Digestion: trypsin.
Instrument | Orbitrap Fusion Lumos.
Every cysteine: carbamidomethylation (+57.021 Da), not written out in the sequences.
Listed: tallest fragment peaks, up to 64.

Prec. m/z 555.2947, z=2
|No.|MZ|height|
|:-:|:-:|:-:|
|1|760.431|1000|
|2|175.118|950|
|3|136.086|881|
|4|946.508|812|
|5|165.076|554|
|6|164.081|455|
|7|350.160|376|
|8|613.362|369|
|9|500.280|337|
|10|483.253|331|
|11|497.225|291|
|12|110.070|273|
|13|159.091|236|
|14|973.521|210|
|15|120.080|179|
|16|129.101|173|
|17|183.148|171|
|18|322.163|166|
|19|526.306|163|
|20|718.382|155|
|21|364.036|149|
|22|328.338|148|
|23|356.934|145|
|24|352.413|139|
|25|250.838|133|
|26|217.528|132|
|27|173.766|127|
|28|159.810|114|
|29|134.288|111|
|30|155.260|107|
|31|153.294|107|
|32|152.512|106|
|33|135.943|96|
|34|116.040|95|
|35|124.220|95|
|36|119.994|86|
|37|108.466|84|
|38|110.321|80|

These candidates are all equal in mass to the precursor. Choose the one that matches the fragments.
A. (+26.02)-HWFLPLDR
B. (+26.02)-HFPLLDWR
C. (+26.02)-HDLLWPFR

A fits best. Totals of matched b and y ions: 8 for A, 3 for B and 3 for C.

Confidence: high, 90%
What each peak is:
110.07	immonium H
120.08	immonium F
136.09	a1
159.09	immonium W
164.08	b1
175.12	y1
322.16	a2
350.16	b2
483.25	y4-NH3
497.23	b3
500.28	y4
613.36	y5
760.43	y6
946.51	y7